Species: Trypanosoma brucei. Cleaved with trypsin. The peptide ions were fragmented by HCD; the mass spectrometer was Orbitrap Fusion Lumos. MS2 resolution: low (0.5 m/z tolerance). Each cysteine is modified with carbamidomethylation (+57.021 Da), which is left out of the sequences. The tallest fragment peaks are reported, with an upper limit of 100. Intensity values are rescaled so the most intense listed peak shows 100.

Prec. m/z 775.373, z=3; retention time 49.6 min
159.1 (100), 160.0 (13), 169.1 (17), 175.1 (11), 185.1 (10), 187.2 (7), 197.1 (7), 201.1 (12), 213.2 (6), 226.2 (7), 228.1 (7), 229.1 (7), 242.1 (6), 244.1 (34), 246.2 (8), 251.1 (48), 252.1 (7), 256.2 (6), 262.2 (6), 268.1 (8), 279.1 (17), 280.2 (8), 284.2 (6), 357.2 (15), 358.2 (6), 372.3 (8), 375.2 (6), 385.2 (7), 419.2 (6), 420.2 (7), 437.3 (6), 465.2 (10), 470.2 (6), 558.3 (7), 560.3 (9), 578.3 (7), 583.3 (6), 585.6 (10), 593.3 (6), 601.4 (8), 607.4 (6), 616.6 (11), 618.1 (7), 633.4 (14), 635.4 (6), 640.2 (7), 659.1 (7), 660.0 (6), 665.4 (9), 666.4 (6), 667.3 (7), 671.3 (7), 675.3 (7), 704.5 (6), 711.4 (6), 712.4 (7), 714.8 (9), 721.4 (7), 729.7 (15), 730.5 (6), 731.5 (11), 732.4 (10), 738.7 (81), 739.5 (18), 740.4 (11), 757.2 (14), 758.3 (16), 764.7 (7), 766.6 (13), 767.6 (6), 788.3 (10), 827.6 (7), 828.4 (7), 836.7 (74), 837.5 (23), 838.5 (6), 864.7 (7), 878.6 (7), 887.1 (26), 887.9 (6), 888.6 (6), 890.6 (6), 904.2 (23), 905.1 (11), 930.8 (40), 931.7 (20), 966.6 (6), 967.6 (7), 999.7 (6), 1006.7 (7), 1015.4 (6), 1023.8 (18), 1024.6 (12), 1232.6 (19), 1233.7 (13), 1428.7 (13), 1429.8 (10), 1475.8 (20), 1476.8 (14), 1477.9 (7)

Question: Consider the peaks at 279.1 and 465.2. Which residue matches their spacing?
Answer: The difference is 186.1, which corresponds to tryptophan (W), residue mass 186.1.

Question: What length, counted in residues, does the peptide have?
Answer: Peptide length = 19 residues.

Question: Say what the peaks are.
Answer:
159.1	imm. W
226.2	y2-H2O
244.1	y2
251.1	a2
279.1	b2
372.3	y3
437.3	a3
465.2	b3
704.5	y6-NH3
721.4	y6
738.7	y12++
788.3	y13++
836.7	y14++
887.1	y15++
930.8	y16++
1006.7	y8
1023.8	y17++
1475.8	y12
1476.8	y12 isotope

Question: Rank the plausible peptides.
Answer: DYWSTPVPWADREYGEKPK
Estimated probability: 99%
Close rivals: none close

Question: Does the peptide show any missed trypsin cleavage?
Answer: 1 altogether: after R12.

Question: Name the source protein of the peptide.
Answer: Uncharacterized protein (Tb04.2H8.690, Q583Y4), residues 43 to 61.